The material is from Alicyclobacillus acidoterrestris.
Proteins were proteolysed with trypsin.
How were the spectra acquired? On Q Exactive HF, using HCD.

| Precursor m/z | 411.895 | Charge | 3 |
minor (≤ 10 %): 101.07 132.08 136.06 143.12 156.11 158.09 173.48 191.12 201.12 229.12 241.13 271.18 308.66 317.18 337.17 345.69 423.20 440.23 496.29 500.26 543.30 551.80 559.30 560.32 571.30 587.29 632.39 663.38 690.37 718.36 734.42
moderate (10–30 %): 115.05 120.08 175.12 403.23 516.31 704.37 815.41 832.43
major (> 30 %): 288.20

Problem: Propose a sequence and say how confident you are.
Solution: GGQTRAFLDIR
Probability correct: 99%
Alternative assignments: none

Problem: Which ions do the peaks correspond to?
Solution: 101.07 imm Q; 115.05 b2; 120.08 imm F; 158.09 y1-NH3; 175.12 y1; 201.12 LD-CO internal; 229.12 LD internal; 271.18 y2-NH3; 288.20 y2; 403.23 y3; 496.29 y8++; 500.26 b5; 516.31 y4; 543.30 a6; 551.80 y9-NH3++; 560.32 y9++; 571.30 b6; 663.38 y5; 690.37 a7; 718.36 b7; 734.42 y6

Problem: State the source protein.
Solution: NAD-dependent epimerase/dehydratase family protein (K1I37_09425, T0C5U6), residues 258 to 268.

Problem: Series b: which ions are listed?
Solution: b2, b5, b6 and b7.